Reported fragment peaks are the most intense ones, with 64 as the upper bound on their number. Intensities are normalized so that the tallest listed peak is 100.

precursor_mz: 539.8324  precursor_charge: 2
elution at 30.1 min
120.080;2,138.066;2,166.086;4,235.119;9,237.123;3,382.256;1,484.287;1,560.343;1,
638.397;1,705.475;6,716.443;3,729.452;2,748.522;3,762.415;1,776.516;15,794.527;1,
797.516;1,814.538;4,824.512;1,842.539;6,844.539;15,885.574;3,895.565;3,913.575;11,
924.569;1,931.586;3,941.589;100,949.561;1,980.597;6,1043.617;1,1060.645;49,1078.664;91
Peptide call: HPKRPLLAF
Reliability: high, 99%
Modified residues: none; Formula: C52H83N15O10; Theoretical neutral mass: 1077.6447 Da; Precursor error: +5.1 ppm; Explained intensity: 49%; Backbone bonds with an ion: 7 of 8; Protein: THO complex subunit 3 (THOC3, Q96J01); Species: Homo sapiens; Order not shown by the fragments: P5-L6
Ions assigned: {"imm F": 120.08, "y1": 166.09, "b2": 235.12, "y2": 237.12, "int PKR": 382.26, "y5": 560.34, "int PKRPLL": 705.48, "y6": 716.44, "b6": 729.45, "a7": 814.54, "b7": 842.54, "y7": 844.54, "a8": 885.57, "b8-H2O": 895.57, "b8": 913.58, "y8-NH3": 924.57, "y8": 941.59}

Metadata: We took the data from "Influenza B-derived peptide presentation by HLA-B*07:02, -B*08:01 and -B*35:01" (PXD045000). Source species: Homo sapiens. Sample details: strain: C1R.B*07:02; material: B-lymphoblastoid cells; genotype: transfected with HLA-B*07:02; treatment: uninfected; extract: HLA class I peptides immunopurified with W6/32 antibody; fraction: pool 4. Take into account that no protease digestion was applied to these peptides. Instrument of acquisition: Q Exactive.